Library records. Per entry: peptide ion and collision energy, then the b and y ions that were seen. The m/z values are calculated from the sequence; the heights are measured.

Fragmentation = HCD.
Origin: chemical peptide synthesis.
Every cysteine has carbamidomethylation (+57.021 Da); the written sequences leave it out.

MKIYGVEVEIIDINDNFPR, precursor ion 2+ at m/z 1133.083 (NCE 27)
260.143	29	b2
373.227	29	b3
533.283	23	y4
536.290	13	b4
692.380	39	b6
762.353	20	y6
821.423	27	b7
875.437	36	y7
920.491	30	b8
990.464	45	y8
1049.534	26	b9
1067.563	19	y18++
1103.548	46	y9
1162.618	22	b10
1216.632	26	y10
1275.702	21	b11
1345.675	80	y11
1390.729	21	b12
1444.743	56	y12
1573.786	100	y13
1672.854	20	y14
1729.875	42	y15
1892.939	37	y16

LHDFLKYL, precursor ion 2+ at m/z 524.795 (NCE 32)
132.102	16	y1
251.150	100	b2
295.165	59	y2
366.177	38	b3
423.260	27	y3
459.248	25	b7++
468.253	62	y7++
513.246	54	b4
536.344	6	y4
626.330	50	b5
683.413	7	y5
754.425	14	b6
798.440	19	y6
917.488	4	b7
935.499	9	y7

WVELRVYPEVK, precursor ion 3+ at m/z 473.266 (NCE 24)
147.113	10	y1
246.181	35	y2
286.155	7	b2
445.758	2	y7++
472.277	8	y4
473.761	2	b7++
502.300	19	y8++
566.822	88	y9++
616.356	100	y10++
635.340	6	y5
636.343	2	b10++
783.451	1	b6
946.515	2	b7

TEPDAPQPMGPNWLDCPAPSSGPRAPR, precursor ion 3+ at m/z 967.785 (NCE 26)
175.119	7	y1
231.098	18	b2
272.172	1	y2
443.177	1	b4
462.754	4	y9++
514.214	12	b5
546.799	4	y11++
626.814	18	y12++
684.328	4	y13++
739.326	2	b7
740.870	5	y14++
833.910	2	y15++
939.457	9	y17++
967.968	53	y18++
1033.488	6	y19++
1082.015	100	y20++
1146.044	9	y21++
1194.570	87	y22++
1230.089	18	y23++
1252.621	13	y12
1280.073	2	b24++
1287.602	7	y24++
1315.592	2	b25++
1336.129	24	y25++
1421.615	1	b13

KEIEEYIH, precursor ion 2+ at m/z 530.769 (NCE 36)
156.077	100	y1
258.145	5	b2
269.161	19	y2
371.229	5	b3
432.224	6	y3
500.271	2	b4
561.267	4	y4
629.314	3	b5
690.309	6	y5
792.377	6	b6
803.393	9	y6
905.461	2	b7
932.436	4	y7